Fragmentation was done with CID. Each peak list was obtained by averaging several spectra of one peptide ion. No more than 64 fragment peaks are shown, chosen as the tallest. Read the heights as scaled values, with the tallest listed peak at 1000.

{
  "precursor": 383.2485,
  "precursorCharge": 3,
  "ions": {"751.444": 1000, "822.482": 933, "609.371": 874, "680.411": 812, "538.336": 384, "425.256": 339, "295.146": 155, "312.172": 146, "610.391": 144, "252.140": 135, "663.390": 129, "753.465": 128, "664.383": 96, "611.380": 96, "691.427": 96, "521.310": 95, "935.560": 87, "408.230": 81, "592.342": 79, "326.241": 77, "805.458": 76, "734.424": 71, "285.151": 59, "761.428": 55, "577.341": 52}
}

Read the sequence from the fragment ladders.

The precursor, m/z 383.2485 with charge state 3+, has neutral mass 1146.724 Da.

y series, C-terminal residue first, counted from water plus a proton (19.018):
y2 312.172: +293.154 = maybe H + R; order not shown
y3 425.256: +113.084 = L/I
y4 538.336: +113.080 = L/I
y5 609.371: +71.035 = A
y6 680.411: +71.040 = A
y7 751.444: +71.033 = A
y8 822.482: +71.038 = A
y9 935.560: +113.078 = L/I
From: last y ion; to: whole peptide (MH+); difference: 212.17 = maybe L/I + V; order not shown

b fragments, read from the N-terminus, starting with one proton (1.007):
b ion 326.241: +325.234 = a gap (residues unknown)
b ion 610.391: +284.150 = maybe Q + R; order not shown

Sequence with mass gaps: <gap 212.17>LAAAALL<gap 293.154>. L stands for leucine or isoleucine, which have the same mass.

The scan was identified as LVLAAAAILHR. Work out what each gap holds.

LV accounts for the 212.17 gap (calc. 212.152).
HR accounts for the 293.154 gap (calc. 293.160).
Peptide mass: 1146.724 Da (calculated).

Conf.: 99%
Fragment assignments: [(285.151, "AAAA internal"), (295.146, "y2-NH3"), (312.172, "y2"), (326.241, "b3"), (408.230, "y3-NH3"), (425.256, "y3"), (521.310, "y4-NH3"), (538.336, "y4"), (592.342, "y5-NH3"), (609.371, "y5"), (610.391, "b7"), (663.390, "y6-NH3"), (664.383, "y6-NH3 isotope"), (680.411, "y6"), (734.424, "y7-NH3"), (751.444, "y7"), (805.458, "y8-NH3"), (822.482, "y8"), (935.560, "y9")]